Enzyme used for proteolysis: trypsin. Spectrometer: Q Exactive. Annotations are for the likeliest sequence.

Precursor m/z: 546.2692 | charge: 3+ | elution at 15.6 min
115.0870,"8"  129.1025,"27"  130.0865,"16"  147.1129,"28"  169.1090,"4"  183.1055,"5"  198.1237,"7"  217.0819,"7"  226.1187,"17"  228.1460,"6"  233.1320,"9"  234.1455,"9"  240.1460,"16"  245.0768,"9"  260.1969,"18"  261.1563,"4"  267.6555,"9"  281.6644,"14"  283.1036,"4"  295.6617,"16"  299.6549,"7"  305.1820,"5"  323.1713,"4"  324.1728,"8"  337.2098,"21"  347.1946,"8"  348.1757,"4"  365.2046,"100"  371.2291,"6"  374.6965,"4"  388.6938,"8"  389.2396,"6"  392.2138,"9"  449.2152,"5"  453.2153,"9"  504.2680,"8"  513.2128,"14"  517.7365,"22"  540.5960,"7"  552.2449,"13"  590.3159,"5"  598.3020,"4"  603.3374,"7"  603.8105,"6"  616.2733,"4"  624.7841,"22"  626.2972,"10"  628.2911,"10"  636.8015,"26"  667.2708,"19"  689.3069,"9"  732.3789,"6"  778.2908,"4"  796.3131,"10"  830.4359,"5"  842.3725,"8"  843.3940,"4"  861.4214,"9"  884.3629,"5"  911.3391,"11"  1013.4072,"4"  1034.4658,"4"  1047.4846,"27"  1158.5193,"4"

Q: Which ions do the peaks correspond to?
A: [(147.1129, "y1"), (260.1969, "y2"), (389.2396, "y3"), (504.2680, "y4"), (603.3374, "y5"), (732.3789, "y6"), (861.4214, "y7"), (1047.4846, "y9"), (636.8015, "y11^2+"), (228.1460, "b2"), (365.2046, "b3"), (183.1055, "b3^2+"), (590.3159, "b5"), (295.6617, "b5^2+"), (324.1728, "b6^2+"), (388.6938, "b7^2+"), (453.2153, "b8^2+"), (1034.4658, "b9"), (517.7365, "b9^2+"), (624.7841, "b11^2+"), (689.3069, "b12^2+"), (129.1025, "y1-18"), (130.0865, "y1-17"), (371.2291, "y3-18"), (1158.5193, "y10-17"), (628.2911, "y11-17^2+"), (347.1946, "b3-18"), (348.1757, "b3-17"), (616.2733, "b11-17^2+"), (337.2098, "a3"), (540.5960, "prec-17^3+"), (198.1237, "PQ-28 internal"), (217.0819, "DE-28 internal"), (226.1187, "PQ internal"), (245.0768, "DE internal")]

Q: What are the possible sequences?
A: RAHPQGEEEVDELK, confident, 99%
Probably mixed in: M[Oxidation]LHDITDEDC[Carbamidomethyl]SASK (3+), giving y2 234.1455, y3 305.1820, y4 392.2138, b4 513.2128, y5 552.2449, b5 626.2972, y6 667.2708, y7 796.3131, b7 842.3725, y8 911.3391